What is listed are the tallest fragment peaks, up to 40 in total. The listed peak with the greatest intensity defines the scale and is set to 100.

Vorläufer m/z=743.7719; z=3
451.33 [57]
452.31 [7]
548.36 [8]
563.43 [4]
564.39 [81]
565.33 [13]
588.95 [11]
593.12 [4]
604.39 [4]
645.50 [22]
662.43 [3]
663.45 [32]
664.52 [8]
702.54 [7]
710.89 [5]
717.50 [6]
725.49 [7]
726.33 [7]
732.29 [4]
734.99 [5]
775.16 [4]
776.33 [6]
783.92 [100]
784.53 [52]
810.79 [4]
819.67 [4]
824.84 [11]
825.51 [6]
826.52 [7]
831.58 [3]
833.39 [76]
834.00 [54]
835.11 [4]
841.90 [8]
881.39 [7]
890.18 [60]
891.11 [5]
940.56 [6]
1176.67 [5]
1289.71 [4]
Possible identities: {"[+304.2071]-SIVLNSEEINYVIK[+304.2071]": "99%"}
Modified residues: a TMTpro tag on the N-terminus and a TMTpro tag on K14; Chemical formula: C89[13C]14H171N19[15N]4O30; Calculated mass: 2228.2913 Da; Share of listed intensity explained: 72%; Cleavages seen: 9 of 13; Source protein: Dihydroxyacetone phosphate acyltransferase (Gnpat, Q9ES71); Protein positions: 72-85; Species: Rattus norvegicus; Neutral mass: 2228.294 Da; Order taken from the database: S1-V3, S6-E8
Identified fragments: 451.33 [y1] | 564.39 [y2] | 663.45 [y3] | 826.52 [y4] | 940.56 [y5] | 604.39 [b3] | 717.50 [b4] | 831.58 [b5] | 1176.67 [b8] | 588.95 [b8 2+] | 1289.71 [b9] | 645.50 [b9 2+] | 702.54 [b10 2+] | 783.92 [b11 2+] | 833.39 [b12 2+] | 890.18 [b13 2+] | 824.84 [b12-H2O 2+ or b12-NH3 2+] | 452.31 [y1 M+1] | 565.33 [y2 M+1] | 664.52 [y3 M+1]

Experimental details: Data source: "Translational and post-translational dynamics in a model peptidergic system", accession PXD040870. organism=Rattus norvegicus. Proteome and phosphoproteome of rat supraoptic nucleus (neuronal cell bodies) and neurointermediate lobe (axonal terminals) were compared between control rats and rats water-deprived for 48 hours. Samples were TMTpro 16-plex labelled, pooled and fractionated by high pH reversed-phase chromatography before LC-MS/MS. Recorded for this sample: strain: Sprague Dawley; material: supraoptic nucleus (neuronal cell bodies); group: treatments mixed within TMT plex: control and 48 h water deprivation; fraction: 12. The proteins were cleaved with trypsin. Instrument = Orbitrap Fusion Lumos; fragmentation = CID. Fragments were measured at unit resolution, so match them within 0.5 m/z.